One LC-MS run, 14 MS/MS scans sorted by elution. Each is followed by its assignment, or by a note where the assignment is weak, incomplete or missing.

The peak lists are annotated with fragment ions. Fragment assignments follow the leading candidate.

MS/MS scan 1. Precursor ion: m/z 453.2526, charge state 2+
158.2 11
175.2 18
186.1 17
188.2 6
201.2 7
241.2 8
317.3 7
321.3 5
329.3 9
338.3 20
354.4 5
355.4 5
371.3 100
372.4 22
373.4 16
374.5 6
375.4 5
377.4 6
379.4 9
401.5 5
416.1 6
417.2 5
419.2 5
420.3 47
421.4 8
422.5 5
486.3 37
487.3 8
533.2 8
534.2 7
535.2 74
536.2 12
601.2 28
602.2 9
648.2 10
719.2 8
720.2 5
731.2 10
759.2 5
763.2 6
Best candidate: no confident match

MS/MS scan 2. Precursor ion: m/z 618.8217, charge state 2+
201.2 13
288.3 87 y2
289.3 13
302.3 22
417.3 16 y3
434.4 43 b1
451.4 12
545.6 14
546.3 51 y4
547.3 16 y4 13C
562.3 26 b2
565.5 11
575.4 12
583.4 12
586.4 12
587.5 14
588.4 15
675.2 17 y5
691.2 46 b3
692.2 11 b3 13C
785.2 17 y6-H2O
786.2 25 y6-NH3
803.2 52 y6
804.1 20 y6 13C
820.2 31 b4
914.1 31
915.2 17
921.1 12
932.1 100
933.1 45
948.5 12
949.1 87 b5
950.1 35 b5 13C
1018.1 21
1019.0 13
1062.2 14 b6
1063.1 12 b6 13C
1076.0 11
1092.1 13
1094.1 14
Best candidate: [iTRAQ8plex]-EQEEELR
Posterior probability: 90%
Calculated mass: 1235.6300 Da
Backbone bonds with an ion: 6 of 6
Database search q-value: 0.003

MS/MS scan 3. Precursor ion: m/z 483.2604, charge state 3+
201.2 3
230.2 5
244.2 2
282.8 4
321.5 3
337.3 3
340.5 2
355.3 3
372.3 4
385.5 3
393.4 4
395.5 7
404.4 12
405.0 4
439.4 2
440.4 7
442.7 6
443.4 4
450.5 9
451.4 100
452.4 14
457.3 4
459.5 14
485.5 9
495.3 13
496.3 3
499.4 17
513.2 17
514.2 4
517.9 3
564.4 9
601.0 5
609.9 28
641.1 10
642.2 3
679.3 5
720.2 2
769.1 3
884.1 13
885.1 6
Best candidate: none found

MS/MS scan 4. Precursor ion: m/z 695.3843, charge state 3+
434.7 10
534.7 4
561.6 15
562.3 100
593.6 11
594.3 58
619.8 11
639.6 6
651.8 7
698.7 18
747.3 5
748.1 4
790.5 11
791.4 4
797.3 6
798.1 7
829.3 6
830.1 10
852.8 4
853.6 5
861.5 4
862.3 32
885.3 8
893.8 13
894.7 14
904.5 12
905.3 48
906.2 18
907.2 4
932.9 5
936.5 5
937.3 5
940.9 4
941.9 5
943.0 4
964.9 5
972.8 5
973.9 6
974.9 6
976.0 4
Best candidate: unidentified

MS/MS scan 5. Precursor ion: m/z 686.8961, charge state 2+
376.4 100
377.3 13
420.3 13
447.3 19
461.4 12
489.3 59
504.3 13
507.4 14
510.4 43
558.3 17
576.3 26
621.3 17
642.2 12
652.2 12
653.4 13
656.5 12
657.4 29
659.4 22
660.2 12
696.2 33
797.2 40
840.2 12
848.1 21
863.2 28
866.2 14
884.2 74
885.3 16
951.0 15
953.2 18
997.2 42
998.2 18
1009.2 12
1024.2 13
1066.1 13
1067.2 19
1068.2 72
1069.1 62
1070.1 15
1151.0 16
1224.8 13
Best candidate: unassigned

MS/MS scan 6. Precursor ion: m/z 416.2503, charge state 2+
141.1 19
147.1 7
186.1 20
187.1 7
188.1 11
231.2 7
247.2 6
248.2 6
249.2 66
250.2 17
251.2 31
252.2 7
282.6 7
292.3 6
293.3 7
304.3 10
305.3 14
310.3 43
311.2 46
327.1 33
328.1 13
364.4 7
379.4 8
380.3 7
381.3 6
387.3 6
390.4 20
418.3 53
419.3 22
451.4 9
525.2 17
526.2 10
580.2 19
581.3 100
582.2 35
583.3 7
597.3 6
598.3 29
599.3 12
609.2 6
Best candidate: not identified

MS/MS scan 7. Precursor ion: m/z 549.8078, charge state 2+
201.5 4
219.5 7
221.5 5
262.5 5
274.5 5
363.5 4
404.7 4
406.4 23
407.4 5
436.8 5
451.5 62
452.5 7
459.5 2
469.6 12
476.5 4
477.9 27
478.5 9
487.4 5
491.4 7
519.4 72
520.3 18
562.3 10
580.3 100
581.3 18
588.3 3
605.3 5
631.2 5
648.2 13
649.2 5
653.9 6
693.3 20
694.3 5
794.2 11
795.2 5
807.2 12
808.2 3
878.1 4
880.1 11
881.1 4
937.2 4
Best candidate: unassigned

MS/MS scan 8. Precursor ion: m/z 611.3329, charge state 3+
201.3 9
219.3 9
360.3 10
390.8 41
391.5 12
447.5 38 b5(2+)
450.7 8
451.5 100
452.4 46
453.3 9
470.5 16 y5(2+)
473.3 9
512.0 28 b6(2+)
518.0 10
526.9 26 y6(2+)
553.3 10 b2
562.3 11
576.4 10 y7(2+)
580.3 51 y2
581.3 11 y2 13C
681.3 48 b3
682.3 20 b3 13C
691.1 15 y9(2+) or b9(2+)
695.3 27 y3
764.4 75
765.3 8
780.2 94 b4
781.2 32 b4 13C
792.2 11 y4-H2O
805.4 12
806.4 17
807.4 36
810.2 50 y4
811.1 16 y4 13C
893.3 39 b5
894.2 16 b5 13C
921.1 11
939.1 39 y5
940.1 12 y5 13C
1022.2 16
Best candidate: [iTRAQ8plex]-FTQVLEDDEK[iTRAQ8plex]
Posterior probability: 99%
Calculated mass: 1830.9825 Da
Backbone bonds with an ion: 7 of 9
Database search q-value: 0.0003

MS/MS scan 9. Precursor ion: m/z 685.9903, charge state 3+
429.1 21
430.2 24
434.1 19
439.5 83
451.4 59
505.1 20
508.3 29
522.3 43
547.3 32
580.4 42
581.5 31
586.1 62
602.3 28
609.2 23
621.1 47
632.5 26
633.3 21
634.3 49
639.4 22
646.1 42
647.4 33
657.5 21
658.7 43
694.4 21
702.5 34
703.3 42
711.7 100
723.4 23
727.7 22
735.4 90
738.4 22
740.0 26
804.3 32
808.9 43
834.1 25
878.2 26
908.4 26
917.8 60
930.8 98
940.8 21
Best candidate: unknown

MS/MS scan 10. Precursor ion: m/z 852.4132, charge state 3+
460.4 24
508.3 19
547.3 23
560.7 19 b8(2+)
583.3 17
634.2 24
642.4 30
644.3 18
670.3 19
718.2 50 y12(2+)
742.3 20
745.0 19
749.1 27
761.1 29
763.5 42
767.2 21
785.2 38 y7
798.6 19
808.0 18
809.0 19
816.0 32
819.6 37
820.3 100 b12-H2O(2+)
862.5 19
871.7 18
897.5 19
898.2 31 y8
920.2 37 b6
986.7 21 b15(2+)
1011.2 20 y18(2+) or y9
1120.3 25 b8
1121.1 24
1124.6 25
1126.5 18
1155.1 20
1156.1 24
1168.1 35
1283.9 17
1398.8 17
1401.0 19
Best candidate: [iTRAQ8plex]-QTSEGLAEYC[Carbamidomethyl]TLIDSSSSFR
Posterior probability: 90%
Calculated mass: 2554.2164 Da
Backbone bonds with an ion: 5 of 19
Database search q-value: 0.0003

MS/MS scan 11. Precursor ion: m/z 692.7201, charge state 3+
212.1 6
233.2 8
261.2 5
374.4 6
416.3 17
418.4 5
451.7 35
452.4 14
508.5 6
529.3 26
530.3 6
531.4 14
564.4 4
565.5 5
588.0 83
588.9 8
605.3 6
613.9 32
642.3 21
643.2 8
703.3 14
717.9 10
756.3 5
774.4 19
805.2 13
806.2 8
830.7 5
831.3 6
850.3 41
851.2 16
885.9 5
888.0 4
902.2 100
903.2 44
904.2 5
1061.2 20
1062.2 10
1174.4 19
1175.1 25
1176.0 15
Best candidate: no peptide assigned

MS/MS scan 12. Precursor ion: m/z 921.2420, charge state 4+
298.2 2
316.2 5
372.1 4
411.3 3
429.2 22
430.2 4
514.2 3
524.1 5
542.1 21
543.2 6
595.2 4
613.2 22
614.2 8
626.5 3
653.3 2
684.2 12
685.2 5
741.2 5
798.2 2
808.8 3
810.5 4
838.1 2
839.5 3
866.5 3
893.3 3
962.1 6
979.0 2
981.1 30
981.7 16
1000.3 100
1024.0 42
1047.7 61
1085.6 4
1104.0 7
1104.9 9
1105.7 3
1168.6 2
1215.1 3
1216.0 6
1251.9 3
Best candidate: unknown

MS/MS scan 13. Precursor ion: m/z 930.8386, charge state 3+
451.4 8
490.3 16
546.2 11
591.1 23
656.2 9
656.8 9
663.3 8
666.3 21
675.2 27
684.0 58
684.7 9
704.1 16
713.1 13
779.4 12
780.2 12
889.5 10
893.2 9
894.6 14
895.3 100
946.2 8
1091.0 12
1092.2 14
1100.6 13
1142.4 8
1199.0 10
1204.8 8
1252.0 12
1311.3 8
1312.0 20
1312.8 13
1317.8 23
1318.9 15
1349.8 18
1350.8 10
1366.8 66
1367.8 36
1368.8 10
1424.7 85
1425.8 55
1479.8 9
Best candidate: no peptide assigned

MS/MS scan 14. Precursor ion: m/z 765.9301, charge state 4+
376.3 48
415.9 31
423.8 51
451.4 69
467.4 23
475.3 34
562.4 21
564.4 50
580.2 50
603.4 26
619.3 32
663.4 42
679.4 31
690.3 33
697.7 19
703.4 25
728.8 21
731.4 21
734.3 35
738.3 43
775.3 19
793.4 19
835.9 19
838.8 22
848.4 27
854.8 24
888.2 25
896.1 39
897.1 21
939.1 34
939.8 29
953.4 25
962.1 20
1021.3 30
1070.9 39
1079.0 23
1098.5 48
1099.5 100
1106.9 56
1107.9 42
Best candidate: none found

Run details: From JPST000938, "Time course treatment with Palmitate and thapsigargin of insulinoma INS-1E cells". Sample: Rattus rattus. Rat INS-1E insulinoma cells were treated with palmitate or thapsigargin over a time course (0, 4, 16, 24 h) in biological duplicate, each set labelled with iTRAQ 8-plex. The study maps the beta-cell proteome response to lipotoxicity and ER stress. Sample details: material: INS-1E insulinoma cells; strain: INS-1E. Cleaved with trypsin. Peptides were fragmented with CID and the spectra were recorded on LTQ Orbitrap Velos. Fragment m/z values are accurate only to about 0.5.